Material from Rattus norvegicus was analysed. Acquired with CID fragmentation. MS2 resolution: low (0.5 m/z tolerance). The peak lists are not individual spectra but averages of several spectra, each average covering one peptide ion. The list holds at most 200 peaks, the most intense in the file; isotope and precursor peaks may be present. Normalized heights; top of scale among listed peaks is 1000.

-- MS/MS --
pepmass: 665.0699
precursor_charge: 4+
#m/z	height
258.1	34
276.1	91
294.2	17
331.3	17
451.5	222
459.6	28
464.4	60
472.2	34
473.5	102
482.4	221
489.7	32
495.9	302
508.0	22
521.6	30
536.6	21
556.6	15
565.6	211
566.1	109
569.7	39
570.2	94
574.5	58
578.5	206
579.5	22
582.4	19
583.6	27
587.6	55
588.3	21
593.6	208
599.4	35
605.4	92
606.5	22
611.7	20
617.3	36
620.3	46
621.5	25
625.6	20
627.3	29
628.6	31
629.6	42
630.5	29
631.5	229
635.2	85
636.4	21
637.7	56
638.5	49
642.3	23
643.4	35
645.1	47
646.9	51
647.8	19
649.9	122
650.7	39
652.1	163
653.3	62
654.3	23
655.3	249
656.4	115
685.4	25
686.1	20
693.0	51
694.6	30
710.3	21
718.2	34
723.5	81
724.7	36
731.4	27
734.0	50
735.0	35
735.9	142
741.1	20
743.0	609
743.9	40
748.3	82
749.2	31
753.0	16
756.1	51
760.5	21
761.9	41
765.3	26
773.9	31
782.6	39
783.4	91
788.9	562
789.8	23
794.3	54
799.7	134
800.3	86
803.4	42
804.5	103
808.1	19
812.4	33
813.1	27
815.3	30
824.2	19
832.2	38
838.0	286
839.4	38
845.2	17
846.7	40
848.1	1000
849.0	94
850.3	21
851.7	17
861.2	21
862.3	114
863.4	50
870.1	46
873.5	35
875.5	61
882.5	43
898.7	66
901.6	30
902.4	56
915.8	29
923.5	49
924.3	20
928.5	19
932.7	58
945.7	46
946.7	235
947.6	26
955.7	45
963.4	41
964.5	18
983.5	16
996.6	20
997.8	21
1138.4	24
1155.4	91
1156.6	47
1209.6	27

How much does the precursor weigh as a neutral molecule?
In daltons, 2656.250, from (m/z − 1.00728) × 4.

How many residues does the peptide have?
23 amino acid residues.

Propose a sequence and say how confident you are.
KLDDYLNTPLPEEIDTNTHGDEK
ID confidence: 0.99
Other candidates: none found

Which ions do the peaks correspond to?
y(2)+ = 276.1, y(8)++ = 451.5, b(4)+ = 472.2, b(8)++ = 482.4, y(13)+++ = 495.9, y(10)++ or y(15)+++ = 565.6, b(5)+ = 635.2, y(13)++ = 743.0, b(6)+ = 748.3, b(6)+ M+1 = 749.2, y(7)-NH3+ = 783.4, b(21)-H2O+++ = 788.9, y(14)++ = 799.7, y(7)+ = 800.3, b(22)+++ or y(22)-H2O+++ = 838.0, y(15)++ = 848.1, b(7)+ = 862.3, b(7)+ M+1 = 863.4, b(8)+ = 963.4, b(8)+ M+1 = 964.5

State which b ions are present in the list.
b4, b5, b6, b7 and b8.

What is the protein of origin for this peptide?
Chloride intracellular channel protein 5 (Clic5, Q9EPT8), residues 147 to 169.

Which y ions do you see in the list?
y2, y7, y8, y13, y14 and y15.